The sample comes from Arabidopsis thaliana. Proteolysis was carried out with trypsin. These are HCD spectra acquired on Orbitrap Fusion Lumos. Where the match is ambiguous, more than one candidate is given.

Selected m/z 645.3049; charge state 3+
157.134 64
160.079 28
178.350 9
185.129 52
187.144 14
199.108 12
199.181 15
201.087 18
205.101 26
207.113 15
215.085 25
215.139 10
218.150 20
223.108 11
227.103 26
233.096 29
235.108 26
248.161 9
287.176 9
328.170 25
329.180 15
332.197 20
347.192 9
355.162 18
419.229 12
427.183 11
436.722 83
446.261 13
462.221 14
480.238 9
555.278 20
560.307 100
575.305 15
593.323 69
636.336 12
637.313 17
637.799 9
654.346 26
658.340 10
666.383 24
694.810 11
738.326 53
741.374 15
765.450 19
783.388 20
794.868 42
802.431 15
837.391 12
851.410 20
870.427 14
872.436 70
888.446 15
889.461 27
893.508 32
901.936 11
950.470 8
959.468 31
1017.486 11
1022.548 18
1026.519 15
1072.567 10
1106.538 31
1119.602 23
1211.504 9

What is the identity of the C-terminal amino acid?
Lysine (K).

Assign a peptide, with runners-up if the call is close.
{"MTIISDSC[+57.0215]HSGGLIDEAK": "confident, 99%"}

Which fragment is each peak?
[(205.101, "a2"), (215.085, "b2-H2O"), (218.150, "y2"), (233.096, "b2"), (328.170, "b3-H2O"), (329.180, "y3-H2O"), (347.192, "y3"), (436.722, "y9-NH3²⁺"), (462.221, "y4"), (575.305, "y5"), (694.810, "y13²⁺"), (738.326, "y14²⁺"), (794.868, "y15²⁺"), (802.431, "y8"), (851.410, "y16²⁺"), (872.436, "y9-NH3"), (889.461, "y9"), (901.936, "y17²⁺"), (1026.519, "y10")]
Apparently also in the isolation window: AIFSPEAEKVEA (2+), giving b2 185.129, b3 332.197, b4 419.229, y4 446.261, y9 959.468, b10 1072.567, y10 1106.538